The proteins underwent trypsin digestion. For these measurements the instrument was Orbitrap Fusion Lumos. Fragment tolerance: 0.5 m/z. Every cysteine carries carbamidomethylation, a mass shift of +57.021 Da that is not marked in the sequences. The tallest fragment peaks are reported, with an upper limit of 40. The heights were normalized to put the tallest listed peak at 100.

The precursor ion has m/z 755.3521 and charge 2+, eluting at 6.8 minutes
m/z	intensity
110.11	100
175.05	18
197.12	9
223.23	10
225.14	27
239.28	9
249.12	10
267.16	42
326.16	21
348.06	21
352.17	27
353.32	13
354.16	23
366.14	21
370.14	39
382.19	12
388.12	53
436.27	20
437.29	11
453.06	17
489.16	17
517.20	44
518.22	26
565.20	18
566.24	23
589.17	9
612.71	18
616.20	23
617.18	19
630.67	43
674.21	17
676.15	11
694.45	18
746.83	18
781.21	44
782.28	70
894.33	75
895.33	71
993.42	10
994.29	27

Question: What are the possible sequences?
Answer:
1. YSHEVLSEENFR [99%]

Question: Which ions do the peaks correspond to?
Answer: 110.11: imm(H) | 894.33: y7 | 388.12: b3 | 517.20: b4 | 781.21: y6 | 630.67: y10²⁺ | 370.14: b3-H2O | 616.20: b5 | 436.27: y3 | 175.05: y1 | 565.20: y4 | 489.16: a4 | 993.42: y8

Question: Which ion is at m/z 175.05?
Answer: The peak at m/z 175.05 belongs to y1, i.e. the last residue (R), charge 1+.

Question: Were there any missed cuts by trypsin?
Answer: None were missed.

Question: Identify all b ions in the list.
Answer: b3, b4 and b5.

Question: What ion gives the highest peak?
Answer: The annotation at m/z 110.11 is imm(H), which stands for the immonium ion of histidine.